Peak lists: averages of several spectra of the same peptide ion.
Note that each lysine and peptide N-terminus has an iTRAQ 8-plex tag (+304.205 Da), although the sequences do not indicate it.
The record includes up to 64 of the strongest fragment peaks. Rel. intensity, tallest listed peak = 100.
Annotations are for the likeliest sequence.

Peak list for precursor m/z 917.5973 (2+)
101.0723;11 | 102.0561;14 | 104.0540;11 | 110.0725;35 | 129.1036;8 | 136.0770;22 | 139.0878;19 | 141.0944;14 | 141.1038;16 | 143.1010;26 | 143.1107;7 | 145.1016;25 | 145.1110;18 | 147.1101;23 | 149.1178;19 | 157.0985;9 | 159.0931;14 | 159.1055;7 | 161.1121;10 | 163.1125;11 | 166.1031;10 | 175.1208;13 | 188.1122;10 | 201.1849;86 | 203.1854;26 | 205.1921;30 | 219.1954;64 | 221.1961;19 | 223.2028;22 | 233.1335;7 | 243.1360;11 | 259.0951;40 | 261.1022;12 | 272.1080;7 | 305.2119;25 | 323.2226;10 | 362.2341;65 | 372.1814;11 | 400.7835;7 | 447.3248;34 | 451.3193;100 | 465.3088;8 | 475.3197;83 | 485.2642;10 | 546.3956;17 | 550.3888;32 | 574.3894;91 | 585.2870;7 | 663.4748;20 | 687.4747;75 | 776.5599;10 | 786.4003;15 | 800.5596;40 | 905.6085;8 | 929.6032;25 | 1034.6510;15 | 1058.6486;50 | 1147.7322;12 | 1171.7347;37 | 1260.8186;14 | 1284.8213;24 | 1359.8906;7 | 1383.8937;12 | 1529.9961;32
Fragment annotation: 451.3193 y1 +K, 550.3888 y2 +V, 663.4748 y3 +L, 776.5599 y4 +L, 905.6085 y5 +E, 1034.6510 y6 +E, 1147.7322 y7 +I, 1260.8186 y8 +L, 1359.8906 y9 +V, 362.2341 b1 +G, 475.3197 b2 +L, 574.3894 b3 +V, 687.4747 b4 +L, 800.5596 b5 +I, 929.6032 b6 +E, 1058.6486 b7 +E, 1171.7347 b8 +L, 1284.8213 b9 +L, 1383.8937 b10 +V, 447.3248 a2, 546.3956 a3, 243.1360 internal IE, 259.0951 internal EE, 372.1814 internal IEE, 485.2642 internal LIEE, 102.0561 imm. E, 305.2119 tag ion
Hits:
1) GLVLIEELLVK	near certain, 99%
Chemical formula: C72[13C]14H152N18[15N]2O22
Matched intensity: 56%
Cleavages seen: 10 of 10
Residues whose order the peaks leave open: none

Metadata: The analysed material came from Escherichia coli. Fragment ions were generated by HCD.